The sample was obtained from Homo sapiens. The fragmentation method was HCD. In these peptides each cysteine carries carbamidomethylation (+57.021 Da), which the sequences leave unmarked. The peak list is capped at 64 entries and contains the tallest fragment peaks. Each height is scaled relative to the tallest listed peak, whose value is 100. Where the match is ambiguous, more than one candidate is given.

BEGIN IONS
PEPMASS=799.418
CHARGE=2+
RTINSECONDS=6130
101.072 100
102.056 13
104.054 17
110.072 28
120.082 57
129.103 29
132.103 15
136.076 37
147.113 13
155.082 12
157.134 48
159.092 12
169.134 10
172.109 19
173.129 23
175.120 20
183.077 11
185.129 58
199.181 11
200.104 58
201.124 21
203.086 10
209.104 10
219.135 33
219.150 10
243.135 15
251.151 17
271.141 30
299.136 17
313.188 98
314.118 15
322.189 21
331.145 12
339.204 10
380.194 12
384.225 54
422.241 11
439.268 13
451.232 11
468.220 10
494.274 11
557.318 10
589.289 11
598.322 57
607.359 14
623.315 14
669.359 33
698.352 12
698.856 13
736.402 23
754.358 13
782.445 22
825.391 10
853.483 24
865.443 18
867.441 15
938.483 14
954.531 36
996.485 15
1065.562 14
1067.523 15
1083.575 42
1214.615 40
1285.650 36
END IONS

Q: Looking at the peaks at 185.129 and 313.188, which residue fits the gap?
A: Here the gap is 128.059, a match for glutamine (Q) with its residue mass of 128.059.

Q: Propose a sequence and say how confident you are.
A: LAQAMETALAHLESL, probability 99%

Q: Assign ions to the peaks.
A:
132.103 y1
219.135 y2
598.322 y5
669.359 y6
782.445 y7
853.483 y8
954.531 y9
1083.575 y10
1214.615 y11
1285.650 y12
185.129 b2
313.188 b3
384.225 b4
201.124 y2-H2O
1065.562 y10-H2O
698.352 y13-H2O^2+
157.134 a2
172.109 int(AQ-CO)
200.104 int(AQ)
203.086 int(AM)
209.104 int(AH)
243.135 int(LE)
251.151 int(HL)
271.141 int(AQA)
322.189 int(LAH)
331.145 int(QAM)
380.194 int(HLE)
451.232 int(AHLE)
101.072 imm. Q
102.056 imm. E
104.054 imm. M
110.072 imm. H
698.856 y13-H2O^2+ isotope

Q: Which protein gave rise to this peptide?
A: E3 ubiquitin-protein ligase Praja-1 (PJA1, Q8NG27), residues 544 to 558 (not unique: other genes encoding it, 1).

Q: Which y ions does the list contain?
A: y1, y2, y5, y6, y7, y8, y9, y10, y11 and y12.